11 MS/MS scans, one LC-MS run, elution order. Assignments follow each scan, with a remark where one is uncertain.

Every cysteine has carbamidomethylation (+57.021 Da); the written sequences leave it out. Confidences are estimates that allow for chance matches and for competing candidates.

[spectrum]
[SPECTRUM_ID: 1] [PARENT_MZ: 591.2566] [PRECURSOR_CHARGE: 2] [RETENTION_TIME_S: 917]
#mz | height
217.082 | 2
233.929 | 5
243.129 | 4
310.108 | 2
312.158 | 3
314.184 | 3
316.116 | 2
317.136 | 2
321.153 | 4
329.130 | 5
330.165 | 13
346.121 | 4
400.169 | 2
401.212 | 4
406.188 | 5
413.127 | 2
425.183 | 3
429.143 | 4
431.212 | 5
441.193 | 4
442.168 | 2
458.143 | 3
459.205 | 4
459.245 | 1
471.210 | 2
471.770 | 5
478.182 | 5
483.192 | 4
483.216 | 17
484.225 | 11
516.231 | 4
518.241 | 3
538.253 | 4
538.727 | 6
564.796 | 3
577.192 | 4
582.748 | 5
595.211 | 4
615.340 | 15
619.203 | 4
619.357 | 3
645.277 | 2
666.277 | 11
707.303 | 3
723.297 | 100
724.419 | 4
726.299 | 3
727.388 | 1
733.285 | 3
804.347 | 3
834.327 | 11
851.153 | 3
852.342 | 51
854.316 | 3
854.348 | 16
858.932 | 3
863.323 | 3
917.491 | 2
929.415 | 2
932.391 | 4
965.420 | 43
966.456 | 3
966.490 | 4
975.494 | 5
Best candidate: SEIEGEMGDSK
Certainty: 99%
Chemical formula: C46H76N12O22S
Calculated monoisotopic mass: 1180.4918 Da
Mass error: +5.8 ppm
Intensity explained: 61%
Assigned peaks: 723.297 is y7+, 852.342 is y8+, 965.420 is y9+, 483.216 is y9++, 330.165 is b3+, 666.277 is y6+, 834.327 is y8-H2O+, 538.727 is y10-H2O++, 406.188 is y4+, 582.748 is parent-NH3++, 431.212 is a4+, 441.193 is b4-H2O+, 459.205 is b4+, 516.231 is b5+, 312.158 is b3-H2O+, 217.082 is b2+, 645.277 is b6+, 316.116 is internal EGE

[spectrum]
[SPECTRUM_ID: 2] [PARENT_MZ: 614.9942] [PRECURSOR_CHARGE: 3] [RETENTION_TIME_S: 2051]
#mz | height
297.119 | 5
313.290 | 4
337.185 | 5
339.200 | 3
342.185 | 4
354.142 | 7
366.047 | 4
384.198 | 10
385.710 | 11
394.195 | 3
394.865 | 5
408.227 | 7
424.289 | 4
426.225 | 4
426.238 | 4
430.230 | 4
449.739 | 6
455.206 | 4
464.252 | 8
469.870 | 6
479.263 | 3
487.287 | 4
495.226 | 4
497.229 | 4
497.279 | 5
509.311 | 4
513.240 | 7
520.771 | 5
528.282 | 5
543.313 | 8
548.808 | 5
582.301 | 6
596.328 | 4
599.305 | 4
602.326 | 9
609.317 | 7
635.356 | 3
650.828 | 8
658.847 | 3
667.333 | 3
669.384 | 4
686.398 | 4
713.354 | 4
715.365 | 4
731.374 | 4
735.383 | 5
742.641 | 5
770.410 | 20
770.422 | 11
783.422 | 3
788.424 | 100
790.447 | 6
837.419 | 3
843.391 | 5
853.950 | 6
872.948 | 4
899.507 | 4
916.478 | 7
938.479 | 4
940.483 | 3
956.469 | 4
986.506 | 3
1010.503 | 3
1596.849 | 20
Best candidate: VSGVSIAANAGQPGSASTIR
Certainty: 60%
Assigned peaks: 788.424 is y8+, 770.410 is y8-H2O+, 385.710 is y8-H2O++, 650.828 is y14++, 543.313 is b6+, 609.317 is parent-NH3+++, 916.478 is y9+, 449.739 is y9-H2O++, 337.185 is y7-H2O++, 956.469 is y10-NH3+, 430.230 is b5+

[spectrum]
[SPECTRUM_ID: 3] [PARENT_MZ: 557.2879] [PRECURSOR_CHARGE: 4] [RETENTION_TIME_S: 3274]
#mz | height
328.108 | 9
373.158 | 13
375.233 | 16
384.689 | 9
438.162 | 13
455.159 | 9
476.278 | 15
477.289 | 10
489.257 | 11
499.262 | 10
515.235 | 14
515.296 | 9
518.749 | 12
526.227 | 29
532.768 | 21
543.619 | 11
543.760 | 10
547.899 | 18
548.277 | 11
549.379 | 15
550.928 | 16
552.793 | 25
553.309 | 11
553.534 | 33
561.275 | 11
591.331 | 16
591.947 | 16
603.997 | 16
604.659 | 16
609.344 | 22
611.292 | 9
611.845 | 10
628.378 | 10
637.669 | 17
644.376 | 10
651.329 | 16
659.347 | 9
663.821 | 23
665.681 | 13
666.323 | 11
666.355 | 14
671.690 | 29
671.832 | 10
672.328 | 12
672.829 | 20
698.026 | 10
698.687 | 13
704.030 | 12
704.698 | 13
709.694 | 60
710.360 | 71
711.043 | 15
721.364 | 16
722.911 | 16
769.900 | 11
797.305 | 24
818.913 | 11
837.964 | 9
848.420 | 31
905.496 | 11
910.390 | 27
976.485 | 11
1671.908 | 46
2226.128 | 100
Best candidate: VDSDHIDNLIKKEENTISR
Certainty: 99%
Chemical formula: C93H156N28O35
Calculated monoisotopic mass: 2225.1288 Da
Mass error: -2.8 ppm
Intensity explained: 25%
Assigned peaks: 2226.128 is parent+, 709.694 is y18+++, 848.420 is y7+, 609.344 is y10++, 375.233 is y3+, 722.911 is y12++, 603.997 is y15+++, 476.278 is y4+, 818.913 is b14++, 905.496 is y15++

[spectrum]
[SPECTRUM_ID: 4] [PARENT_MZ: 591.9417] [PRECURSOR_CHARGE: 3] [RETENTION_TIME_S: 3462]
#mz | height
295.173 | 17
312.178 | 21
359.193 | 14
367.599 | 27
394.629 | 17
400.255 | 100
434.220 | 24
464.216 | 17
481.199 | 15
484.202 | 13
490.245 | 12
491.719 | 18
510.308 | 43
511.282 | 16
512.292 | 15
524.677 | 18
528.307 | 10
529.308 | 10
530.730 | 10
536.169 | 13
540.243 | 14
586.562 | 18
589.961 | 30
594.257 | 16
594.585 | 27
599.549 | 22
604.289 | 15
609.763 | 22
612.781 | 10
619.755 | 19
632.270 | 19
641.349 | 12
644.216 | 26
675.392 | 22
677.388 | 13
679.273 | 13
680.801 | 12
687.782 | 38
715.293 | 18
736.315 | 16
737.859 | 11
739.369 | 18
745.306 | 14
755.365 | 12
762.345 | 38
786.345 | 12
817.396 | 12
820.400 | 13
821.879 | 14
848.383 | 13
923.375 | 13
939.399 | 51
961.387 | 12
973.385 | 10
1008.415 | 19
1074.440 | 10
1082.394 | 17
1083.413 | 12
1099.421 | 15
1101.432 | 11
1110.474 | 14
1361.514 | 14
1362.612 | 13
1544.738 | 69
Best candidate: DNALHLDCCFQPVGK
Certainty: 99%
Chemical formula: C75H116N22O24S2
Calculated monoisotopic mass: 1772.7974 Da
Mass error: +3.3 ppm
Intensity explained: 35%
Assigned peaks: 400.255 is y4+, 1544.738 is y13+, 939.399 is b8+, 687.782 is b11++, 762.345 is b7-NH3+, 675.392 is y6+, 1082.394 is b9-NH3+, 736.315 is b12++, 511.282 is y5-NH3+, 1099.421 is b9+, 1110.474 is y9+, 679.273 is b11-NH3++, 680.801 is y11++, 528.307 is y5+

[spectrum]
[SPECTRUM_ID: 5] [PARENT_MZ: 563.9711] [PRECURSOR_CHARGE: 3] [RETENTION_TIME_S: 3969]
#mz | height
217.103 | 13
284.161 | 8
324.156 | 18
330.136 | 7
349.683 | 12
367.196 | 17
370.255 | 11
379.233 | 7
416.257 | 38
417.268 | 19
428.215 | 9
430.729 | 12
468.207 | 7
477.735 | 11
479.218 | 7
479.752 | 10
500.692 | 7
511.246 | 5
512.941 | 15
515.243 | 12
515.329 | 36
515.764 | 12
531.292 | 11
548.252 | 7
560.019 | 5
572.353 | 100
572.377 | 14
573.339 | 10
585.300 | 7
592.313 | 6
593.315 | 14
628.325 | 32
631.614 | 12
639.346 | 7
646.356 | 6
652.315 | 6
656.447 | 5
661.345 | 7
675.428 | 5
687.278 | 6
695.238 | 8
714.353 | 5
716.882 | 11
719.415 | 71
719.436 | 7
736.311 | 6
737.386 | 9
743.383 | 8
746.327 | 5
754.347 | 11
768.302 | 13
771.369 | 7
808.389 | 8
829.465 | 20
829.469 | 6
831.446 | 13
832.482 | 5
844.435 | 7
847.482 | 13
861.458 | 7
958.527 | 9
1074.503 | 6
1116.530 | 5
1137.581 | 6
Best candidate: TVGEQLSQQFGVGLAR
Certainty: 99%
Chemical formula: C73H120N22O24
Calculated monoisotopic mass: 1688.8846 Da
Mass error: +4.1 ppm
Intensity explained: 42%
Assigned peaks: 572.353 is y6+, 719.415 is y7+, 416.257 is y4+, 515.329 is y5+, 628.325 is b6+, 847.482 is y8+, 515.243 is b5+, 716.882 is y13++, 479.752 is y9-NH3++, 428.215 is internal GEQL, 958.527 is y9-NH3+

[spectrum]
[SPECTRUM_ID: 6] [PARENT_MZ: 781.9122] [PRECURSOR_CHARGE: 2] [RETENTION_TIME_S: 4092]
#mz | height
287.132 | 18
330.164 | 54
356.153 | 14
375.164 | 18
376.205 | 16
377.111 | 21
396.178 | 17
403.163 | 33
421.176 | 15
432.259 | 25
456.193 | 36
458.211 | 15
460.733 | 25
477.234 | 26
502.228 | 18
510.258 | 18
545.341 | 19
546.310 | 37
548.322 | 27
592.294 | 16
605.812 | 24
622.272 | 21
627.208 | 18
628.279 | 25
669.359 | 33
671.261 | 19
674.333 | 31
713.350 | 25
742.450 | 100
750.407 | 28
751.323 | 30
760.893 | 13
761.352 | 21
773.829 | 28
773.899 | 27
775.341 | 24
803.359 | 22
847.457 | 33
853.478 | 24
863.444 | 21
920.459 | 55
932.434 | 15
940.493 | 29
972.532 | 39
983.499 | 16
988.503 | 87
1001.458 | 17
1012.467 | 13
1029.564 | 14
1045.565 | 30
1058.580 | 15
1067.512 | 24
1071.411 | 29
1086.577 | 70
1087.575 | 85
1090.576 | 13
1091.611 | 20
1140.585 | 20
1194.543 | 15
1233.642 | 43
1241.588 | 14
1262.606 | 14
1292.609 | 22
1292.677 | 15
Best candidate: SELFGGTEPTINLGK
Certainty: 90%
Chemical formula: C69H111N17O24
Calculated monoisotopic mass: 1561.7988 Da
Mass error: +7.1 ppm
Intensity explained: 28%
Assigned peaks: 742.450 is y7+, 1087.575 is y11+ 13C, 1086.577 is y11+, 330.164 is b3+, 1233.642 is y12+, 972.532 is y9+, 477.234 is b4+, 853.478 is y8-H2O+, 803.359 is b8-H2O+, 1001.458 is b10-H2O+, 1029.564 is y10+

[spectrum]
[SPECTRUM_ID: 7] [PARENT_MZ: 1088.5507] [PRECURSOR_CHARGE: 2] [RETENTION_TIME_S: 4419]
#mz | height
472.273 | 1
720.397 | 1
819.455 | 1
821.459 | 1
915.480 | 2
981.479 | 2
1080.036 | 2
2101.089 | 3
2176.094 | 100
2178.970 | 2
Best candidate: TIKETFVTPEDYRYPFLG
Certainty: 90%
Chemical formula: C103H150N22O30
Calculated monoisotopic mass: 2175.0888 Da
Mass error: -0.9 ppm
Intensity explained: 97%
Assigned peaks: 2176.094 is parent+, 2101.089 is b17+, 1080.036 is parent-NH3++, 915.480 is y7+, 981.479 is y16++, 819.455 is b7+, 720.397 is b6+, 472.273 is b4+

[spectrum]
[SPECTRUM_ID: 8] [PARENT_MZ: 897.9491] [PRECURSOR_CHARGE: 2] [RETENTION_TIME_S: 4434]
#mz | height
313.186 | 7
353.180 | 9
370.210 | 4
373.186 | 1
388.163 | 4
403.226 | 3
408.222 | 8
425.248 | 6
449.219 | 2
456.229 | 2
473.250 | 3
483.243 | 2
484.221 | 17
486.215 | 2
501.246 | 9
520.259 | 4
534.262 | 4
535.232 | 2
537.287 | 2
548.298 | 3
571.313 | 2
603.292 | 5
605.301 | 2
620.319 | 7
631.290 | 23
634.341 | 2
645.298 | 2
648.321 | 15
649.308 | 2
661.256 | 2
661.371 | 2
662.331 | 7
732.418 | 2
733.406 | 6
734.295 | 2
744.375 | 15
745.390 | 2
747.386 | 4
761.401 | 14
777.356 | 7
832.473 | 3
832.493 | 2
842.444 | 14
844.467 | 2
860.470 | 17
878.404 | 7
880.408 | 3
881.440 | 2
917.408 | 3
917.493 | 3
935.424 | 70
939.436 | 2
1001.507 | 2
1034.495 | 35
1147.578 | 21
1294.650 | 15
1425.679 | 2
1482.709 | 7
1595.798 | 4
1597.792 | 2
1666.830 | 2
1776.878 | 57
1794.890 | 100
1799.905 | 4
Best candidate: QALGMFLVGTDQMQAGK
Certainty: 99%
Chemical formula: C77H127N21O24S2
Calculated monoisotopic mass: 1793.8804 Da
Mass error: +1.8 ppm
Intensity explained: 74%
Assigned peaks: 1794.890 is parent+, 935.424 is y9+, 1034.495 is y10+, 631.290 is b6-NH3+, 1147.578 is y11+, 860.470 is b8+, 484.221 is b5-NH3+, 1294.650 is y12+, 744.375 is b7-NH3+, 648.321 is b6+, 761.401 is b7+, 501.246 is b5+, 353.180 is b4-NH3+, 1482.709 is y14+, 878.404 is y8+, 620.319 is a6+, 662.331 is y6+, 777.356 is y7+, 313.186 is b3+, 733.406 is a7+, 370.210 is b4+, 1595.798 is y15+, 388.163 is internal QMQ, 917.493 is b9+, 917.408 is y9-H2O+, 403.226 is y4+, 832.473 is a8+, 449.219 is internal LGMF, 1425.679 is y13+, 1666.830 is y16+, 1001.507 is b10-NH3+, 645.298 is y6-NH3+, 483.243 is b5-H2O+

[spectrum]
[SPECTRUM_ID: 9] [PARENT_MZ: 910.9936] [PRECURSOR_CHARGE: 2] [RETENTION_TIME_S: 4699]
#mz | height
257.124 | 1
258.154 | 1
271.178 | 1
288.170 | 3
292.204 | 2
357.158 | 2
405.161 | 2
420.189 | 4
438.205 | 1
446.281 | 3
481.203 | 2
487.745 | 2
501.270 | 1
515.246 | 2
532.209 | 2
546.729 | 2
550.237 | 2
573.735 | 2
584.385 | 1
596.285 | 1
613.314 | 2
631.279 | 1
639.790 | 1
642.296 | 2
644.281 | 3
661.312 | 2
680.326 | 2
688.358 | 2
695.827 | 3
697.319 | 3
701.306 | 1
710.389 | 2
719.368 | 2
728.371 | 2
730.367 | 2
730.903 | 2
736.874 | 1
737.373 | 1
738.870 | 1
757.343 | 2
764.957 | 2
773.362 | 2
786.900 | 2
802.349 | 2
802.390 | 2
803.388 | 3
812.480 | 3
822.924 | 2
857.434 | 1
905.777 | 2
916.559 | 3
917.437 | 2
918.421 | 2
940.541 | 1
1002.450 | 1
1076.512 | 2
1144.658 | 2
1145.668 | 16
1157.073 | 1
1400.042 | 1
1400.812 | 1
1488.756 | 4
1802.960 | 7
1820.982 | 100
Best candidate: EYQQKPMPLFLLWK
Certainty: 90%
Chemical formula: C89H133N19O20S
Calculated monoisotopic mass: 1819.9695 Da
Mass error: +1.7 ppm
Intensity explained: 48%
Assigned peaks: 1820.982 is parent+, 446.281 is y3+, 916.559 is y7+, 1144.658 is y9+, 688.358 is b11++, 532.209 is b4-NH3+, 1400.812 is y11+

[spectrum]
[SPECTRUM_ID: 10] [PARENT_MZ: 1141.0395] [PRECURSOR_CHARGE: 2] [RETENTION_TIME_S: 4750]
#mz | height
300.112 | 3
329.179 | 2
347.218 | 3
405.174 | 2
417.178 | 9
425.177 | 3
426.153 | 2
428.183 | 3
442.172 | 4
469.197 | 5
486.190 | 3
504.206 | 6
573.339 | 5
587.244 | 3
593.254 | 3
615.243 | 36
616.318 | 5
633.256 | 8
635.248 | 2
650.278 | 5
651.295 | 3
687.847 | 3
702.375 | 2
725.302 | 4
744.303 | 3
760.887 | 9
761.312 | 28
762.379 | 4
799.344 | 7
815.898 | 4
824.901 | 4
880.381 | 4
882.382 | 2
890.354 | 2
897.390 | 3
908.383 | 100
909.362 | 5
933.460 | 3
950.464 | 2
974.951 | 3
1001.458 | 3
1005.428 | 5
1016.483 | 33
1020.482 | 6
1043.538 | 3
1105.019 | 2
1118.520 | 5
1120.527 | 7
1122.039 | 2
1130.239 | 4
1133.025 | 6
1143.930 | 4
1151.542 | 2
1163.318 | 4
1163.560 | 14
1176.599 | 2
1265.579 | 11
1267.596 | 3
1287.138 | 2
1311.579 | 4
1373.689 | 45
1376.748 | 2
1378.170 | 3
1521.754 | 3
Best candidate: (pyro)-QGFTSEQFPIFPGCENLQAK
Certainty: 99%
Chemical formula: C103H149N25O32S
Calculated monoisotopic mass: 2280.0521 Da
Mass error: +5.4 ppm
Intensity explained: 69%
Assigned peaks: 908.383 is b8+, 1373.689 is y12+, 615.243 is b6-H2O+, 1016.483 is y9+, 761.312 is b7+, 1163.560 is y10+, 1265.579 is b11+, 760.887 is y13++, 417.178 is b4+, 633.256 is b6+, 504.206 is b5+, 573.339 is y5+, 1005.428 is b9+, 1118.520 is b10+, 880.381 is a8+, 815.898 is y14-H2O++, 824.901 is y14++, 486.190 is b5-H2O+, 974.951 is y17-NH3++, 890.354 is b8-H2O+, 702.375 is y6+, 329.179 is y3-NH3+

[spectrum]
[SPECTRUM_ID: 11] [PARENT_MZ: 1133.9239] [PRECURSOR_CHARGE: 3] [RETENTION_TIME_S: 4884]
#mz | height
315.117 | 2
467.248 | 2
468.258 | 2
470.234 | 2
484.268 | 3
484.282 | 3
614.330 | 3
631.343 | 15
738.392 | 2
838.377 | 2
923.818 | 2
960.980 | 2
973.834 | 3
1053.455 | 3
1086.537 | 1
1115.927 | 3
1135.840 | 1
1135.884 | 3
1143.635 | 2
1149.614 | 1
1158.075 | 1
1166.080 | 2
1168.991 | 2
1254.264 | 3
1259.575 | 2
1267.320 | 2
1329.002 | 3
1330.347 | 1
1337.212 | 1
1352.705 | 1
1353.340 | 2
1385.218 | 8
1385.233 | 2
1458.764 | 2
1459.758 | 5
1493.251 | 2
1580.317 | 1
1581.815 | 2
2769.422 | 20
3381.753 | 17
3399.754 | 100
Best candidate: QIELFPEVIQNAAQNHSPALIANYTYDLVK
Certainty: 60%
Assigned peaks: 3399.754 is parent+, 2769.422 is y25+, 631.343 is b5+, 1385.218 is y25++, 614.330 is b5-NH3+, 484.282 is b4+, 738.392 is y6+, 1166.080 is y21++, 1581.815 is b14+, 467.248 is b4-NH3+, 1458.764 is y26++, 1086.537 is y9+

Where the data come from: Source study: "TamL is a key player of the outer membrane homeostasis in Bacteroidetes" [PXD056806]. Biological source: Flavobacterium johnsoniae. The study asks what the TamA-like lipoprotein TamL does in the Bacteroidota Flavobacterium johnsoniae, using an IPTG-controlled TamL depletion strain. Cells were grown with IPTG (TamL expressed) or without it (TamL depleted), and outer membrane fractions and outer membrane vesicles were compared by label-free proteomics, with lipidomics and pull-downs as further analyses. Sample conditions: medium: CYE medium. Digestion was done with trypsin. Mass spectrometer used: timsTOF Pro.